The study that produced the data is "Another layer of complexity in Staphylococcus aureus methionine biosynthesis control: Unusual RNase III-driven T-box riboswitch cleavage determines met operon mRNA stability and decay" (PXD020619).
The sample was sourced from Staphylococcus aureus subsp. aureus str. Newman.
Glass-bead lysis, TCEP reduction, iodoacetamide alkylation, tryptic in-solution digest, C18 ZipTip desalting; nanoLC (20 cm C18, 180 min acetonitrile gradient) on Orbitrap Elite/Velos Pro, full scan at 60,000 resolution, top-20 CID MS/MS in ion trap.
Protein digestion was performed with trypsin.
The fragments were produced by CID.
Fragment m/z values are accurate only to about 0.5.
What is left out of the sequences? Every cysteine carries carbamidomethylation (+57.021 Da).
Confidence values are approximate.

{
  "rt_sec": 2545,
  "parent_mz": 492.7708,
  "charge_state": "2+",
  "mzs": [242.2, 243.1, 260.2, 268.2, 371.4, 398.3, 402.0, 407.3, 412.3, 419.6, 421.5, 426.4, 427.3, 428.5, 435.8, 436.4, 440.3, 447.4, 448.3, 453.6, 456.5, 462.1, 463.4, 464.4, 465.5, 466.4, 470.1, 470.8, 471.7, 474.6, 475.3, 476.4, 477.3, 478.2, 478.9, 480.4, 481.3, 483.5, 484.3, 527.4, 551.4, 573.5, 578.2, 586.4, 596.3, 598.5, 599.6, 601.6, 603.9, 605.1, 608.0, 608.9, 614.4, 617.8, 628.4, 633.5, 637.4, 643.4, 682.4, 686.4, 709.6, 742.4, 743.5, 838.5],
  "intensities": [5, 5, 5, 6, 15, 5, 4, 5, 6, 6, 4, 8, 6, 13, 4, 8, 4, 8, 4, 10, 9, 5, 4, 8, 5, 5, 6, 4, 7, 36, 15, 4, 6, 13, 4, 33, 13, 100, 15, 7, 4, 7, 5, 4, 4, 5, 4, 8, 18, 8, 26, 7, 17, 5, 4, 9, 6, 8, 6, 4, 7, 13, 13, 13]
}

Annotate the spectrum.
| m/z | ion |
|---|---|
| 426.4 | y4 |
| 527.4 | y5 +T |
| 614.4 | y6 +S |
| 242.2 | b3 +AGL |
| 371.4 | b4 +E |
| 838.5 | y8-H2O |
| 440.3 | b5-H2O |
| 598.5 | b7-H2O |
| 483.5 | parent-H2O++ |

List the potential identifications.
AGLESTGIAR[+10.0083] (prob. 99%)

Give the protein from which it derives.
Oxidoreductase (NWMN_1678, A0A0H3KH77), residues 61 to 70.